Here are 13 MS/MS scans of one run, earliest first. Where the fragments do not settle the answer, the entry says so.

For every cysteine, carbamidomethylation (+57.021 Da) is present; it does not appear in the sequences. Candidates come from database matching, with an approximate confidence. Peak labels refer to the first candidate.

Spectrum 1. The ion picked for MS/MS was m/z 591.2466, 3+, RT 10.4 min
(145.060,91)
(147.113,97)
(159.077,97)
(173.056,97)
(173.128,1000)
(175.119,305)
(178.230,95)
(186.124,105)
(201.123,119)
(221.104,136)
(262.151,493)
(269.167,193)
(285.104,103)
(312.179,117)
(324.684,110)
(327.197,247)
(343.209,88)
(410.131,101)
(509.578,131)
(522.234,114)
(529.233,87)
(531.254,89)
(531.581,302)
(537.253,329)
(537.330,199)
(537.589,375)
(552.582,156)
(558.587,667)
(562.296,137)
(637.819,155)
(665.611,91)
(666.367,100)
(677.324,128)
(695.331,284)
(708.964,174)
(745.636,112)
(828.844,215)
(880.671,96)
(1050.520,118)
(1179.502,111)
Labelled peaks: 175.119: y1, 221.104: b2-64, 269.167: y4^2, 285.104: b2, 312.179: y2, 324.684: y5-18^2, 537.330: y4, 558.587: parent-98^3, 637.819: y11-98^2, 666.367: y5, 695.331: y12-98^2, 1050.520: y9-98
Rank 1: M(+15.99)HDSHLSS(+79.97)DEPKHR - 45%; or M(+15.99)HDSHLS(+79.97)SDEPKHR - 40%; or M(+15.99)HDS(+79.97)HLSSDEPKHR - 15%
These differ only in where the modification sits.
Observed mass: 1770.718 Da

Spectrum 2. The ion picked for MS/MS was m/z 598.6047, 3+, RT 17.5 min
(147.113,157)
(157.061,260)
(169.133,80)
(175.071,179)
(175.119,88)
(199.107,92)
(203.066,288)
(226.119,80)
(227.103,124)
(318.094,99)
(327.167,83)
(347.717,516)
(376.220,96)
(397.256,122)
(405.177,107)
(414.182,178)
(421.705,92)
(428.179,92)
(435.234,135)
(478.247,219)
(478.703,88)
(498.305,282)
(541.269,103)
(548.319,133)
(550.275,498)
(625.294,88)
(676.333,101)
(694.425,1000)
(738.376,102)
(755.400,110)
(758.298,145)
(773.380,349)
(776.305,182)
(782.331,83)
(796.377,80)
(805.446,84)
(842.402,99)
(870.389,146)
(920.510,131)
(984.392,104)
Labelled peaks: 147.113: y1, 175.071: a2, 199.107: PE-28 internal, 203.066: b2, 227.103: PE internal, 318.094: b3, 347.717: y6^2, 397.256: y3, 435.234: PVTH internal, 498.305: y4, 548.319: PVTHL internal, 694.425: y6, 776.305: b8-98, 796.377: y14^2
Rank 1: SDDSKSSS(+79.97)PEPVTHLK - 50%; or SDDSKS(+79.97)SSPEPVTHLK - 15%; or SDDSKSS(+79.97)SPEPVTHLK - 15%; or SDDS(+79.97)KSSSPEPVTHLK - 10%
These differ only in where the modification sits.
Observed mass: 1792.792 Da

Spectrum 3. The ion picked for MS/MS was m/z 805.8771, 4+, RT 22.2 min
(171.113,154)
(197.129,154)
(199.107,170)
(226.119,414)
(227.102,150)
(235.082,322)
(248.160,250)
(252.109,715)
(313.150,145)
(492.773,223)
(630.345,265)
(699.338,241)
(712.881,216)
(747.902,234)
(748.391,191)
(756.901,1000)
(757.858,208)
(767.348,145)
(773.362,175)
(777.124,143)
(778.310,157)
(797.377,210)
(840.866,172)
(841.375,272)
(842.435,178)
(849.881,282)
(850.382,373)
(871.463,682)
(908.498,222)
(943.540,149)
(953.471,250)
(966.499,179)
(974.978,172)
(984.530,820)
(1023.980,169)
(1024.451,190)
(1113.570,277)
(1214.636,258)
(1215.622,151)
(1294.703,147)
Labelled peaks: 171.113: a2, 199.107: b2, 248.160: y2, 313.150: b3, 492.773: y9^2, 630.345: y6, 712.881: y13^2, 849.881: b16-98^2, 850.382: b16-98^2 iso1, 974.978: y18-98^2, 984.530: y9, 1023.980: y18^2, 1113.570: y10, 1214.636: y11
Rank 1: TPNHDGGKHTEPNETT(+79.97)PLTEPEKGPVETK - 70%; or TPNHDGGKHTEPNET(+79.97)TPLTEPEKGPVETK - 15%
These differ only in where the modification sits.
Observed mass: 3219.479 Da

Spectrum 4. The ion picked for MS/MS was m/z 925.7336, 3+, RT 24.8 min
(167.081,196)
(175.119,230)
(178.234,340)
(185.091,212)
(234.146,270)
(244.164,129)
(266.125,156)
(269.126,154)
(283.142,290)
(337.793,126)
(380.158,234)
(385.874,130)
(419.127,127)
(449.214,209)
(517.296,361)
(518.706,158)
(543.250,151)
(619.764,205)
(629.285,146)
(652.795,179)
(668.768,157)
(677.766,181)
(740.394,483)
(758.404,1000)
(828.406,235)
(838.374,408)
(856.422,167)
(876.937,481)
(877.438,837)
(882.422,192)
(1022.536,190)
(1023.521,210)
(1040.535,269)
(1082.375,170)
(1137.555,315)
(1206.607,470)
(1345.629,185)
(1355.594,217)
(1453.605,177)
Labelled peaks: none
Rank 1: no peptide assigned
Observed mass: 2774.179 Da

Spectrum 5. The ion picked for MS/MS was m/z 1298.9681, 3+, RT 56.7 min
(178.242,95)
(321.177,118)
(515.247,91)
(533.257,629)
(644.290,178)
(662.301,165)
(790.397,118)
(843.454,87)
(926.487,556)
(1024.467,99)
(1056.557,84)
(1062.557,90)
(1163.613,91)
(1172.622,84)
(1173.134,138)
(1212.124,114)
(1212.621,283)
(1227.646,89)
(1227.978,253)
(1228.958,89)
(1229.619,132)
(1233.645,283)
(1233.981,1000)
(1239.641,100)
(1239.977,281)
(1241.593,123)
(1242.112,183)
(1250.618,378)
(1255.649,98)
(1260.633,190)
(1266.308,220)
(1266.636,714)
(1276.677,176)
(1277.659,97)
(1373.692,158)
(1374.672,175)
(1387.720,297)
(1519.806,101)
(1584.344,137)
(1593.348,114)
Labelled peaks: 321.177: y3, 515.247: y5-18, 533.257: y5, 644.290: y6-18, 662.301: y6, 790.397: y7, 843.454: b7, 926.487: b8-98, 1024.467: b8, 1163.613: y21^2, 1212.124: y22^2, 1212.621: b21-98^2, 1266.308: parent-98^3, 1266.636: parent-98^3 iso1, 1373.692: y13, 1374.672: b12-98
Rank 1: MNQLLSRT(+79.97)PALS(+79.97)PQRPLTTQQPQSGTLKEPDSSK - 75%; or MNQLLS(+79.97)RTPALS(+79.97)PQRPLTTQQPQSGTLKEPDSSK - 10%
These differ only in where the modification sits.
Observed mass: 3893.882 Da

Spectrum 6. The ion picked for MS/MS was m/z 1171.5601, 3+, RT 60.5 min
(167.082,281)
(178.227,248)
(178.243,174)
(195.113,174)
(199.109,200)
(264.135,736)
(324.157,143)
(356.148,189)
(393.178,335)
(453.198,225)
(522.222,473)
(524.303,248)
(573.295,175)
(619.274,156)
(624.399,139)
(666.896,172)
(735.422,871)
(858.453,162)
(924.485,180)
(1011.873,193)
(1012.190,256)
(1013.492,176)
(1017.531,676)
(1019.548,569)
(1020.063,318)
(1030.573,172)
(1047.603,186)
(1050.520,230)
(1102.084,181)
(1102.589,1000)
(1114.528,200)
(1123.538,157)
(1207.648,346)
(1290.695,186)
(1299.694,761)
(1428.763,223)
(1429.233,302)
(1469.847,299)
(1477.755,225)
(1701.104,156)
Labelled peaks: 199.109: b2, 324.157: PPE internal, 356.148: PEE internal, 453.198: PPEE internal, 524.303: y10^2, 624.399: y5, 666.896: y13^2, 735.422: y14^2, 924.485: y17^2, 1030.573: y10-17, 1047.603: y10, 1050.520: y20-17^2, 1102.084: y22-98^2, 1114.528: b11-98, 1207.648: y23^2, 1299.694: y25^2, 1469.847: y14
Rank 1: TPS(+79.97)PPEEPSPLPSPTAS(+79.97)PNHTLAPASPAPVRPR - 20%; or TPS(+79.97)PPEEPSPLPS(+79.97)PTASPNHTLAPASPAPVRPR - 10%; or TPSPPEEPS(+79.97)PLPSPTAS(+79.97)PNHTLAPASPAPVRPR - 10%; or TPSPPEEPS(+79.97)PLPS(+79.97)PTASPNHTLAPASPAPVRPR - 5%
These differ only in where the modification sits.
Observed mass: 3511.658 Da

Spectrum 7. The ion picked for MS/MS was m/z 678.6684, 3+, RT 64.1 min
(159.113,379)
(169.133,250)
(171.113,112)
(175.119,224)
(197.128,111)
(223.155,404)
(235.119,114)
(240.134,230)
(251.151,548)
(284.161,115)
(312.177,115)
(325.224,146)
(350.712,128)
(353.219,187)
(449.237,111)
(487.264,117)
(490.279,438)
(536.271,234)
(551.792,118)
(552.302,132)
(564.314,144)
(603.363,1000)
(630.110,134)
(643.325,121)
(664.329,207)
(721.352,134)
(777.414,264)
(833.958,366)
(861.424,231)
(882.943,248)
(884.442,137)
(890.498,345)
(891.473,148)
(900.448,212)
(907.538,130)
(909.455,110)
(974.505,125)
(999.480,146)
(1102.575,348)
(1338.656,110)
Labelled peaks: none
Rank 1: unknown
Observed mass: 2032.983 Da

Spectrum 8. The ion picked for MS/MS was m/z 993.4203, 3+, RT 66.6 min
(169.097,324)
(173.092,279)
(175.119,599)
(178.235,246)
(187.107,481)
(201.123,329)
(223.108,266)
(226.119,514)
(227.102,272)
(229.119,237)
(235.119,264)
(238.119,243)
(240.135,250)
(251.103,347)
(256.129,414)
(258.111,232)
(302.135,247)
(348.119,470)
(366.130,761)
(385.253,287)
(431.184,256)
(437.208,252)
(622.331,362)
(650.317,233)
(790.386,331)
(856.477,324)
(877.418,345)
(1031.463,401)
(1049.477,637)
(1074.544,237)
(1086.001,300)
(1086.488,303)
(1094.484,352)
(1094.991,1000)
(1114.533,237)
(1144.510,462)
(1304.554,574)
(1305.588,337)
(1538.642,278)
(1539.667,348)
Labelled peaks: 175.119: y1, 223.108: a2, 238.119: PAS-18 internal, 251.103: b2, 256.129: PAS internal, 302.135: SDV internal, 348.119: b3-18, 366.130: b3, 385.253: y3, 790.386: y7, 877.418: y8, 1031.463: y10-18, 1049.477: y10, 1094.484: y22-98^2, 1304.554: y13-98, 1538.642: y15-98
Rank 1: YSDVEVPASVTGHSFAS(+79.97)DGDSGTCSPLR - 85%
Mods: phosphorylation on S17 | Elemental formula: C121H185N34O50PS | Theoretical neutral mass: 2977.2437 Da | Intensity explained: 45% | Backbone bonds with an ion: 7 of 27 | Observed mass: 2977.239 Da | Order taken from the database: Y1-S2, V4-D18, G19-D20, G22-S25, P26-L27

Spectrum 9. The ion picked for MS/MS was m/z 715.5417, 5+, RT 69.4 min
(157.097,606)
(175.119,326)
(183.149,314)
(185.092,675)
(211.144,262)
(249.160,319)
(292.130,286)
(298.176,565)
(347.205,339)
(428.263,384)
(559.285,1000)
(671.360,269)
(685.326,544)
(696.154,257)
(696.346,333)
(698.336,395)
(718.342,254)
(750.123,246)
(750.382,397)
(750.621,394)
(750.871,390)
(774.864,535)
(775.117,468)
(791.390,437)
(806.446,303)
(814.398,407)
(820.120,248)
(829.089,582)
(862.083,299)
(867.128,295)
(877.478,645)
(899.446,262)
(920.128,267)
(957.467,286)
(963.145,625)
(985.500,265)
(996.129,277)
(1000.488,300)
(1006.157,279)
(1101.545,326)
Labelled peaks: 157.097: a2, 175.119: y1, 185.092: b2, 298.176: b3, 347.205: y3, 559.285: y5, 685.326: y7-98, 718.342: b6, 899.446: y25^3
Rank 1: SPLYQECLLAEAEGRPLREPGSSHLGS(+79.97)PDTAR - 90%
Mods: phosphorylation on S27 | Elemental formula: C148H238N45O54PS | Theoretical neutral mass: 3572.6719 Da | Intensity explained: 29% | Backbone bonds with an ion: 7 of 31 | Observed mass: 3572.672 Da | Order taken from the database: S1-P2, Y4-E6, L8-S27, P28-D29, T30-A31

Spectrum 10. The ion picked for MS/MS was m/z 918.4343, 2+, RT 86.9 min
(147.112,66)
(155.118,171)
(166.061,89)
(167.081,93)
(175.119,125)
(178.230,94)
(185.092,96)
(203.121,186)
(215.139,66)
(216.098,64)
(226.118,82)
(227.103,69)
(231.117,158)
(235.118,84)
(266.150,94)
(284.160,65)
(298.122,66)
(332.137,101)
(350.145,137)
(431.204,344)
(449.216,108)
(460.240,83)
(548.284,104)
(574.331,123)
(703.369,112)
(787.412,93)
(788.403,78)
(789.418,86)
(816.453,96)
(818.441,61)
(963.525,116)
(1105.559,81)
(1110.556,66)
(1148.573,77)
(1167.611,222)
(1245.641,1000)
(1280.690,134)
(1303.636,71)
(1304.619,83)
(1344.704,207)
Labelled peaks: none
Rank 1: not identified
Observed mass: 1834.854 Da

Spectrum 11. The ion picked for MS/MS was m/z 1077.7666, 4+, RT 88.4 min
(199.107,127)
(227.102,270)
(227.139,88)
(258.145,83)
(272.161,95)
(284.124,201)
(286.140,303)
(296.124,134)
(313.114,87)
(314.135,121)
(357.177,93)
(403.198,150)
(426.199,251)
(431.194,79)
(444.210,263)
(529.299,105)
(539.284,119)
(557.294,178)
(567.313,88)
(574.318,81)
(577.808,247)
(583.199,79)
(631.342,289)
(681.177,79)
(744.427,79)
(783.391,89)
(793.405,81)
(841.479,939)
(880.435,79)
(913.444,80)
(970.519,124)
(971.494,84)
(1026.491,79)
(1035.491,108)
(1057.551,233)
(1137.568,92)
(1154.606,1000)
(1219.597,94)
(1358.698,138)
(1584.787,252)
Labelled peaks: none
Rank 1: no confident match
Observed mass: 4307.037 Da

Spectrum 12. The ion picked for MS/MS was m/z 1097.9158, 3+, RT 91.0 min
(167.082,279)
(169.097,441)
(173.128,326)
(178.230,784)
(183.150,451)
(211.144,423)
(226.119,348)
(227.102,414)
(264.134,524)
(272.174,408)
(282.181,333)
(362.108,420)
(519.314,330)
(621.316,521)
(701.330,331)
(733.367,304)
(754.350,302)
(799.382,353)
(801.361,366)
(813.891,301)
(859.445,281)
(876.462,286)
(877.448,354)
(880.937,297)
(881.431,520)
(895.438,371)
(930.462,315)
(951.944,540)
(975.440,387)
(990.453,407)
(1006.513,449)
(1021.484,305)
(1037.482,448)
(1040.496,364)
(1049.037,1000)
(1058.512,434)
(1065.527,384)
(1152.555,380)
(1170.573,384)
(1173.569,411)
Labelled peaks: none
Rank 1: no peptide assigned
Observed mass: 3290.726 Da

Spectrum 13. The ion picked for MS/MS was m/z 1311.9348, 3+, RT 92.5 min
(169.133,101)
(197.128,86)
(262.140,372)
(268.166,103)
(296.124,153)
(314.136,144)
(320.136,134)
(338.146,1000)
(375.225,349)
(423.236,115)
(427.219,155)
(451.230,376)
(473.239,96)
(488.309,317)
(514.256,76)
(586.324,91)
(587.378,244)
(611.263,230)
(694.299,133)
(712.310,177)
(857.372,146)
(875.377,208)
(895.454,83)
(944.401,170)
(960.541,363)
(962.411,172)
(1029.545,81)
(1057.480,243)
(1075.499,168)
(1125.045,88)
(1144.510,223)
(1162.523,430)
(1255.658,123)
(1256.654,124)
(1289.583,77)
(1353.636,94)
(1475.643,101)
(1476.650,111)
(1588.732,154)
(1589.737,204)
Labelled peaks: 169.133: PV-28 internal, 197.128: PV internal, 262.140: y2, 268.166: PVA internal, 296.124: PSE-18 internal, 314.136: PSE internal, 320.136: b3-18, 338.146: b3, 375.225: y3, 423.236: a4, 427.219: PSEL internal, 451.230: b4, 473.239: PFEV internal, 488.309: y4, 586.324: PFEVI internal, 587.378: y5, 611.263: b5, 694.299: b6-18, 712.310: b6, 875.377: b7, 944.401: b8-18, 960.541: y8, 962.411: b8, 1057.480: b9-18, 1075.499: b9, 1144.510: b10-18, 1162.523: b10, 1255.658: y11-98, 1256.654: y11-98 iso1, 1353.636: y11, 1475.643: b13, 1476.650: b13 iso1, 1588.732: b14, 1589.737: b14 iso1
Rank 1: AEHICTYSLSPSELPVASVEKDS(+79.97)PES(+79.97)PFEVIIDK - 80%; or AEHICTYSLSPSELPVAS(+79.97)VEKDSPES(+79.97)PFEVIIDK - 20%
These differ only in where the modification sits.
Observed mass: 3932.783 Da

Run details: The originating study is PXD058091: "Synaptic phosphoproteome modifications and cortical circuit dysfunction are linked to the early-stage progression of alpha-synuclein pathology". This one is from Mus musculus. For digestion, trypsin was used. Mass spectrometer Orbitrap Fusion Lumos, fragmentation HCD.